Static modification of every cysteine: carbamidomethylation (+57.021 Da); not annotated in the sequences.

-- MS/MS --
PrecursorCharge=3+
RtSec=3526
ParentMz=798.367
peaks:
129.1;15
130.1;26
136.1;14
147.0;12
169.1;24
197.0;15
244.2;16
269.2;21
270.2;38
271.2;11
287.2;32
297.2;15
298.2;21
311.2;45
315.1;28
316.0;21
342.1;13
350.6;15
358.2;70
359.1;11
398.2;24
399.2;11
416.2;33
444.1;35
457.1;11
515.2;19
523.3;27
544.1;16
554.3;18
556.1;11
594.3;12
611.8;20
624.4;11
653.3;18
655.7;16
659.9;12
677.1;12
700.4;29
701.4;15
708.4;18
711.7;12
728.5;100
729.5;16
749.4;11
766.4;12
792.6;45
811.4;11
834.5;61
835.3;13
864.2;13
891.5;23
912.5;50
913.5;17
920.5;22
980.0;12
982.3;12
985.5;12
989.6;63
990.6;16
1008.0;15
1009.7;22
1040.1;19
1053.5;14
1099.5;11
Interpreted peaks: {"147.0": "y1", "358.2": "y3", "700.4": "y6", "912.5": "y8", "728.5": "y13²⁺", "834.5": "y15²⁺", "891.5": "y16²⁺", "989.6": "y18²⁺", "1040.1": "y19²⁺", "315.1": "b2", "416.2": "b3", "129.1": "y1-H2O", "130.1": "y1-NH3", "298.2": "b2-NH3", "594.3": "b5-H2O", "708.4": "b6-H2O", "287.2": "a2", "792.6": "precursor-H2O³⁺", "359.1": "y3 iso1", "701.4": "y6 iso1", "913.5": "y8 iso1"}
Putative peptide: QWTPVNPDPEDMAPDARDPNK (90%)
Calculated monoisotopic mass: 2392.0754 Da
Matched intensity: 49%
Backbone bonds with an ion: 9 of 20
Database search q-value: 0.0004
Source protein: Catalase-peroxidase (katG, A0ABU5LLH5)

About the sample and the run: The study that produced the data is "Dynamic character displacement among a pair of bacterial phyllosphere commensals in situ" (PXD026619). Species in the dataset: Rhizobium sp. Leaf68 and Sphingomonas sp. Leaf257. The digest was prepared with trypsin. Run on Orbitrap Fusion, fragmented with HCD. Fragment tolerance: 0.5 m/z.